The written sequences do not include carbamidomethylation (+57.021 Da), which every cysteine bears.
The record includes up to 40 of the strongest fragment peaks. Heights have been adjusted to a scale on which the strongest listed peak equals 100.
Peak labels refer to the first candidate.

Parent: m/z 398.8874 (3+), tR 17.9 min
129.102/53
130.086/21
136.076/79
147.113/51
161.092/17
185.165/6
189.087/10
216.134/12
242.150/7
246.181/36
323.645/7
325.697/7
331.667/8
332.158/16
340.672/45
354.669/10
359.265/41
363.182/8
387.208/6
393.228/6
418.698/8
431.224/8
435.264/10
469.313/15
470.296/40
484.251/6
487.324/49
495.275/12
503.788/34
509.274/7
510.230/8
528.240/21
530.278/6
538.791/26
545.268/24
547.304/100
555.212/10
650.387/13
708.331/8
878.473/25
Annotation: 129.102: y1-H2O, 130.086: y1-NH3, 136.076: imm Y, 147.113: y1, 161.092: a2, 189.087: b2, 216.134: internal SK, 242.150: internal QI, 246.181: y2, 325.697: y5++, 354.669: b6++, 359.265: y3, 418.698: b7++, 431.224: b4, 469.313: y4-H2O, 470.296: y4-NH3, 487.324: y4, 495.275: y8-NH3++, 503.788: y8++, 528.240: b5-NH3, 538.791: y9-NH3++, 545.268: b5, 547.304: y9++, 650.387: y5, 708.331: b6, 878.473: y7
Best candidate: TSKNNYQIVK (firm)
PTMs: none | Elemental formula: C52H87N15O17 | Monoisotopic mass: 1193.6404 Da | Matched intensity: 83% | Bonds covered: 9 of 9 | Precursor neutral mass: 1193.640 Da | Order not fixed by the main ion series: none

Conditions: The sample: run type: standard. Fragmentation was carried out by HCD. No biological sample was used; the peptides were synthesised.